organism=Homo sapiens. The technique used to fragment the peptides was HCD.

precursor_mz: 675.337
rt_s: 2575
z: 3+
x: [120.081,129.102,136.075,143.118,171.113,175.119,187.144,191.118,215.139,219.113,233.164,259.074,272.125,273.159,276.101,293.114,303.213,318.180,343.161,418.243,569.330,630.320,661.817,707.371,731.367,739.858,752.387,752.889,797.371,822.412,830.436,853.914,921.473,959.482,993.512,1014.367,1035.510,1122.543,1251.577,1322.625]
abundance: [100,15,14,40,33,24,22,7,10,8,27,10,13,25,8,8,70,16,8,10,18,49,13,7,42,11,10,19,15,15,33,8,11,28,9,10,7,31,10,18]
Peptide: VAFLDGVAEYEVTPDDKR (0.99)
PTMs: none
Elemental formula: C90H138N22O31
Calculated mass: 2022.9898 Da
Intensity explained: 73%
Neutral mass: 2022.989 Da
Stretches of unproven order: V1-A2, G6-V7, P14-D15
Identified fragments: immonium F (120.081), immonium Y (136.075), a2 (143.118), b2 (171.113), y1 (175.119), AF-28 internal (191.118), AF internal (219.113), DGV internal (272.125), EY internal (293.114), y2 (303.213), b3 (318.180), DGVA internal (343.161), y3 (418.243), y5 (630.320), y11(2+) (661.817), y6 (731.367), y13(2+) (739.858), y14(2+) (797.371), y7 (830.436), y15(2+) (853.914), y8 (959.482), y9 (1122.543), y10 (1251.577), y11 (1322.625)